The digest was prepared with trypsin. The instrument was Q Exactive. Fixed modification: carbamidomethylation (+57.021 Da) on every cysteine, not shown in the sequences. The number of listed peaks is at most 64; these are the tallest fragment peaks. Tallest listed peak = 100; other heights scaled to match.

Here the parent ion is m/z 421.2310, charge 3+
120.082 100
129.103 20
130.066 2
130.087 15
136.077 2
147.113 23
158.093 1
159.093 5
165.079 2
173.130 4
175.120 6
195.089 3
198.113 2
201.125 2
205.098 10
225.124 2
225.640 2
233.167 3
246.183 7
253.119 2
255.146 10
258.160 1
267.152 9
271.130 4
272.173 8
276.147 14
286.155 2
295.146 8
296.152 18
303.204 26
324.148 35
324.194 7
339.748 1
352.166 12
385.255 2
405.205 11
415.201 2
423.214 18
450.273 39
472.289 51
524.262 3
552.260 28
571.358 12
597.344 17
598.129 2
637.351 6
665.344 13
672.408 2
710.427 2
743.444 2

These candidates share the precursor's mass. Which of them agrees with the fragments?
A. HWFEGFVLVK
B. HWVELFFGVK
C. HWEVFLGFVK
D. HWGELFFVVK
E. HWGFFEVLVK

HWVELFFGVK, choice B.

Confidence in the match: very high
Ion assignments:
120.082,imm F
129.103,y1-H2O
130.087,y1-NH3
147.113,y1
159.093,imm W
205.098,int. FG
225.640,y4++
246.183,y2
258.160,int. WV-CO
267.152,int. FF-CO
286.155,int. WV
295.146,int. FF
296.152,a2
303.204,y3
324.148,b2
352.166,int. FFG
405.205,b3-H2O
415.201,int. WVE
423.214,b3
450.273,y4
524.262,a4
552.260,b4
597.344,y5
637.351,a5
665.344,b5
710.427,y6